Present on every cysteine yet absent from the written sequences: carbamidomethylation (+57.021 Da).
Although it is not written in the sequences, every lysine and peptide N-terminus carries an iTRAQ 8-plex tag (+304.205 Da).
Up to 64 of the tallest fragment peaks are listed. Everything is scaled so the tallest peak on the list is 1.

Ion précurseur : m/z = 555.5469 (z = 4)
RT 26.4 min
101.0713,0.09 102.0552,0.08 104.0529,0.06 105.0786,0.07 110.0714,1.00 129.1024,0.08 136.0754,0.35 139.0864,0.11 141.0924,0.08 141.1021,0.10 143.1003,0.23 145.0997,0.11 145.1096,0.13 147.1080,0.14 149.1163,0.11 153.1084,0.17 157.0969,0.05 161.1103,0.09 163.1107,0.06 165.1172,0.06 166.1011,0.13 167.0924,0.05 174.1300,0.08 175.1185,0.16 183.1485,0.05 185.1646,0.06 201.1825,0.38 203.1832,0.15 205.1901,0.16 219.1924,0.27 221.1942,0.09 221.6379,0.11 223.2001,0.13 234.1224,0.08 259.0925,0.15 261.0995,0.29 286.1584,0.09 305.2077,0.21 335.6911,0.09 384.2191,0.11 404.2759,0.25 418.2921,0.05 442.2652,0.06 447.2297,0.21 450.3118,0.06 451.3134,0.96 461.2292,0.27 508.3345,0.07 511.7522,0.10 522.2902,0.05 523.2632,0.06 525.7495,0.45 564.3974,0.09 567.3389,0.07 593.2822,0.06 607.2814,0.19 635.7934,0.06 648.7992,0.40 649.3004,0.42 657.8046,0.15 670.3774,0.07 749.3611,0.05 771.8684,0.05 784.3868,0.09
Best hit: VYCGHEYTINNLK [99%]
Modified residues: only the fixed ones | Elemental formula: C85[13C]14H155N25[15N]2O28S | Calculated mass: 2218.1666 Da | Mass error: -3.6 ppm | Cleavages seen: 9 of 12 | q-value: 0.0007 | Precursor neutral mass: 2218.158 Da | Order taken from the database: C3-G4, I9-N11
Peaks accounted for:
imm. E	102.0552
imm. H	110.0714
imm. Y	136.0754
cleaved tag	305.2077
b1	404.2759
y1	451.3134
b5(2+)	461.2292
b6(2+)	525.7495
y2	564.3974
b2	567.3389
b7(2+)	607.2814
b8-H2O(2+)	648.7992
b8-H2O(2+) isotope	649.3004
b8(2+)	657.8046
b4	784.3868

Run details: Protease for the digest: trypsin. The peptides were measured on Q Exactive.